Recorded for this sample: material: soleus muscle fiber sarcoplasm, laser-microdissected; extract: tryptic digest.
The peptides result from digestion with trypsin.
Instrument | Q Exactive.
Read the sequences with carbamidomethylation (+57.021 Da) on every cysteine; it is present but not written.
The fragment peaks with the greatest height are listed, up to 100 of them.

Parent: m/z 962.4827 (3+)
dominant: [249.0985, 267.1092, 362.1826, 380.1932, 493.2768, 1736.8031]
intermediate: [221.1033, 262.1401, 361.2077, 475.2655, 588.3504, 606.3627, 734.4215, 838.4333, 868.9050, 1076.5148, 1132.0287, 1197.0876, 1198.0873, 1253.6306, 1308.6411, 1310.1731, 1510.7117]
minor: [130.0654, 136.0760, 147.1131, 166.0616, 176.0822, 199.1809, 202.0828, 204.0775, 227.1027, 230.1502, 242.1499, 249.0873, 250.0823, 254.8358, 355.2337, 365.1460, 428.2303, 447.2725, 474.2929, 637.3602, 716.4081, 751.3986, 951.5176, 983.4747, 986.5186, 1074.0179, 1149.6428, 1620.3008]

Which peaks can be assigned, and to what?
- y(1) +K, 147.1131
- y(2) +D, 262.1401
- y(3) +V, 361.2077
- y(4) +L, 474.2929
- y(5) +Y, 637.3602
- y(6) +N, 751.3986
- y(7) +S, 838.4333
- y(8) +I, 951.5176
- y(12), 1308.6411
- y(14) +SD, 1510.7117
- y(16) +PE, 1736.8031
- y(16)^2, 868.9050
- y(18)^2 +TK, 983.4747
- y(19)^2 +W, 1076.5148
- y(21)^2 +IQ, 1197.0876
- y(22)^2 +I, 1253.6306
- y(23)^2 +I, 1310.1731
- b(2) +EH, 267.1092
- b(3) +I, 380.1932
- b(4) +I, 493.2768
- b(5) +I, 606.3627
- b(6) +Q, 734.4215
- b(9) +WTK, 1149.6428
- y(20)-NH3^2, 1132.0287
- b(2)-H2O, 249.0985
- b(3)-H2O, 362.1826
- b(4)-H2O, 475.2655
- b(5)-H2O, 588.3504
- b(6)-H2O, 716.4081
- int(SN), 202.0828
- int(PE), 227.1027
- int(TK), 230.1502
- int(IQ), 242.1499
- int(IIQ), 355.2337
- int(SNY), 365.1460
- int(IQW), 428.2303
- immonium Y, 136.0760

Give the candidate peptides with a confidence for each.
1. EHIIIQWTKPESDGGNEISNYLVDK, probability 0.99

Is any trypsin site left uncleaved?
Count: 0.

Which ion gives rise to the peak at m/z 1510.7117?
The ion at m/z 1510.7117 is y(14), corresponding to the last 14 residues (SDGGNEISNYLVDK), charge 1+.

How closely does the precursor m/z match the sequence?
The calculated m/z is 962.4820, so the error is +0.7 ppm.

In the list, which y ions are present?
y1, y2, y3, y4, y5, y6, y7, y8, y12, y14, y16, y18, y19, y21, y22 and y23.